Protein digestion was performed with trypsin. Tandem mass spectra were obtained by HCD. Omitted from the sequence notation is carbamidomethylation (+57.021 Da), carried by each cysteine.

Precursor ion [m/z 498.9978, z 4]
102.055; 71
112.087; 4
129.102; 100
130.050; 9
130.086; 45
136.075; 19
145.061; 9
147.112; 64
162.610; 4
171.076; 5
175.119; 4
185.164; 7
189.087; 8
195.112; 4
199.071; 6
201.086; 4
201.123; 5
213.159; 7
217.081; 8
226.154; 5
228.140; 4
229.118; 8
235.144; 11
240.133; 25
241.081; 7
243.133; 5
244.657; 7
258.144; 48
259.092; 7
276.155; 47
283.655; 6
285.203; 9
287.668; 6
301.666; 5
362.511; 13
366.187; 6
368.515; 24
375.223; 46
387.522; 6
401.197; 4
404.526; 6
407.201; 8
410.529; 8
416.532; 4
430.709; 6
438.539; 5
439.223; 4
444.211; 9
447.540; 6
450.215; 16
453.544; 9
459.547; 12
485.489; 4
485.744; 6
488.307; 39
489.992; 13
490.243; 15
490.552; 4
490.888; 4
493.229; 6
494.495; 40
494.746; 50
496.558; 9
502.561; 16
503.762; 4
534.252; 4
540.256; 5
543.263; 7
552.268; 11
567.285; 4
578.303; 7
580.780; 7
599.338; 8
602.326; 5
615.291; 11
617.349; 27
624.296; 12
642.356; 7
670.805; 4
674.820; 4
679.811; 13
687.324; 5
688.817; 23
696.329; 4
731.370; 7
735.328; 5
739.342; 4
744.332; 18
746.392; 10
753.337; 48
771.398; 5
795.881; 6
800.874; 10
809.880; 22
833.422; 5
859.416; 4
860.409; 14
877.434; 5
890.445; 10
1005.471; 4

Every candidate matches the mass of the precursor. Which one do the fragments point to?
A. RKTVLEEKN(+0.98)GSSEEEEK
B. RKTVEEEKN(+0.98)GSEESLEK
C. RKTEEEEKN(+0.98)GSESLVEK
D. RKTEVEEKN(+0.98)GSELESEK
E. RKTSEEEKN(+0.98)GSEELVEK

Option: E; peptide: RKTSEEEKN(+0.98)GSEELVEK. Matching the b and y ions to the spectrum gives 4 for A, 4 for B, 11 for C, 4 for D and 32 for E.

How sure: 99%
Labelled peaks: 147.112 is y(1) | 276.155 is y(2) | 375.223 is y(3) | 488.307 is y(4) | 244.657 is y(4)^2+ | 617.349 is y(5) | 746.392 is y(6) | 833.422 is y(7) | 890.445 is y(8) | 1005.471 is y(9) | 567.285 is y(10)^2+ | 696.329 is y(12)^2+ | 285.203 is b(2) | 602.326 is b(5) | 301.666 is b(5)^2+ | 731.370 is b(6) | 366.187 is b(6)^2+ | 860.409 is b(7) | 430.709 is b(7)^2+ | 552.268 is b(9)^2+ | 368.515 is b(9)^3+ | 580.780 is b(10)^2+ | 387.522 is b(10)^3+ | 624.296 is b(11)^2+ | 416.532 is b(11)^3+ | 688.817 is b(12)^2+ | 459.547 is b(12)^3+ | 753.337 is b(13)^2+ | 502.561 is b(13)^3+ | 809.880 is b(14)^2+ | 540.256 is b(14)^3+ | 859.416 is b(15)^2+ | 129.102 is y(1)-H2O | 130.086 is y(1)-NH3 | 258.144 is y(2)-H2O | 599.338 is y(5)-H2O | 687.324 is y(12)-H2O^2+ | 228.140 is b(4)-H2O^2+ | 543.263 is b(9)-H2O^2+ | 615.291 is b(11)-H2O^2+ | 679.811 is b(12)-H2O^2+ | 744.332 is b(13)-H2O^2+ | 800.874 is b(14)-H2O^2+ | 494.495 is prec-H2O^4+ | 494.746 is prec-NH3^4+ | 145.061 is internal GS | 171.076 is internal TS-H2O | 185.164 is internal LV-CO | 189.087 is internal TS | 199.071 is internal SE-H2O | 201.123 is internal VE-CO | 213.159 is internal LV | 217.081 is internal SE | 229.118 is internal VE | 241.081 is internal EE-H2O | 243.133 is internal EL | 259.092 is internal EE | 102.055 is immonium E | 112.087 is immonium R-NH3